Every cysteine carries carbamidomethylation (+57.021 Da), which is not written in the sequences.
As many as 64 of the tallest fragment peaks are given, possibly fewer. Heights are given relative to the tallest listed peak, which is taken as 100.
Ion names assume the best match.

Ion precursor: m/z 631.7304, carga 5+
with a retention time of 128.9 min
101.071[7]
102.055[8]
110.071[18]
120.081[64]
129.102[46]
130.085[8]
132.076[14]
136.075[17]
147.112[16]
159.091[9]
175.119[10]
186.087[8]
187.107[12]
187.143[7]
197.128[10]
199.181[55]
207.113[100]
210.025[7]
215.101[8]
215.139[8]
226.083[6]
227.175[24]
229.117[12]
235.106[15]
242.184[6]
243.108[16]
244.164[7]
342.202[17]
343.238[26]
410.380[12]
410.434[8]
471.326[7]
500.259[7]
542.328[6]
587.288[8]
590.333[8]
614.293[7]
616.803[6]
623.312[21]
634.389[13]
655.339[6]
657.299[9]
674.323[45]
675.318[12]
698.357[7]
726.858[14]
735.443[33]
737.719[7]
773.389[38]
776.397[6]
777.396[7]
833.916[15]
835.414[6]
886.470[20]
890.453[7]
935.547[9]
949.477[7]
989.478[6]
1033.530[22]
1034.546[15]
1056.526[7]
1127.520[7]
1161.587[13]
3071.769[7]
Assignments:
207.113	a2
120.081	immonium F
129.102	y1-H2O
735.443	y6
343.238	y3
110.071	immonium H
342.202	VEI internal
136.075	immonium Y
147.112	y1
235.106	b2
634.389	y5
935.547	y8
130.085	y1-NH3
102.055	immonium E
471.326	y4
101.071	immonium Q
1056.526	y18++
Putative peptide: SFNQVEIKPEMIGHYLGEFSITYKPVK
Assignment confidence: 90%
Chemical formula: C147H224N34O41S
Error: -1.7 ppm
Intensity explained: 41%
Neutral mass: 3153.616 Da
Order not fixed by the main ion series: S1-F2, N3-P9, E10-F19, S20-I21, P25-V26

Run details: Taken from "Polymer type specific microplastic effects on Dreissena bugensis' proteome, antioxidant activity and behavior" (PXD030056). This sample is of Dreissena rostriformis bugensis origin. Experimental condition: material: digestive gland. Enzyme: trypsin. Instrument | Q Exactive HF-X.